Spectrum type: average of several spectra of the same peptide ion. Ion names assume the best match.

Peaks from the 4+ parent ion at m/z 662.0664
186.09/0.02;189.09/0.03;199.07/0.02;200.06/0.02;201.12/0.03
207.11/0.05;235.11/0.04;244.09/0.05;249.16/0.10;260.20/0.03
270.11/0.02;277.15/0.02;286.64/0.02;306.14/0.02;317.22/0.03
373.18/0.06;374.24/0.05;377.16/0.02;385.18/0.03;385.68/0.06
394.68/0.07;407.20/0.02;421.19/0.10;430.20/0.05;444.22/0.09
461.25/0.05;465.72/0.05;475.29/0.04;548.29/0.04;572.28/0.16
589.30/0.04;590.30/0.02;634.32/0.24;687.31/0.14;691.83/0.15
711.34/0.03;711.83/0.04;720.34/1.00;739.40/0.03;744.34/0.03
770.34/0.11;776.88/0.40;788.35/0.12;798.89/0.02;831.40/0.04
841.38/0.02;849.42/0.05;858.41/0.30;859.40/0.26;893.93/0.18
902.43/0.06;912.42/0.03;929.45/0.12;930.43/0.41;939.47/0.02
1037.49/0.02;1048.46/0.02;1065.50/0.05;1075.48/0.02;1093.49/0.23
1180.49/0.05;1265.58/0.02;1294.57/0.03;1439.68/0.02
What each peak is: 260.20 -> y2 | 317.22 -> y3 | 374.24 -> y4 | 475.29 -> y5 | 739.40 -> y7 | 939.47 -> y9 | 548.29 -> y10++ | 634.32 -> y12++ | 691.83 -> y13++ | 1439.68 -> y14 | 720.34 -> y14++ | 776.88 -> y15++ | 858.41 -> y16++ | 893.93 -> y17++ | 929.45 -> y18++ | 1037.49 -> y20++ | 373.18 -> b3 | 444.22 -> b4 | 572.28 -> b5 | 286.64 -> b5++ | 687.31 -> b6 | 788.35 -> b7 | 394.68 -> b7++ | 859.40 -> b8 | 430.20 -> b8++ | 930.43 -> b9 | 465.72 -> b9++ | 1093.49 -> b10 | 711.34 -> y14-H2O++ | 711.83 -> y14-NH3++ | 770.34 -> b7-H2O | 385.68 -> b7-H2O++ | 841.38 -> b8-H2O | 421.19 -> b8-H2O++ | 912.42 -> b9-H2O | 1075.48 -> b10-H2O | 831.40 -> a8 | 902.43 -> a9 | 1065.50 -> a10 | 207.11 -> internal-AY-CO | 235.11 -> internal-AY | 244.09 -> internal-QN[Deamidated] | 249.16 -> internal-YI-CO | 277.15 -> internal-YI | 306.14 -> internal-AAY | 407.20 -> internal-TAAY
Peptide: RTDAQN[Deamidated]TAAYIGN[Deamidated]GDRAETYTGGLK
Match probability: 99%
Modified residues: deamidation on N6 and deamidation on N13
Elemental formula: C110H173N33O43
Calculated mass: 2644.2365 Da
Share of listed intensity explained: 91%
From protein: Outer membrane porin C (ompC, P06996)
Organism: Escherichia coli
Stretches of unproven order: R1-D3, G14-D15, A17-E18, T19-Y20, L24-K25

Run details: Sampled organism(s): Escherichia coli. Method used for fragmentation: HCD.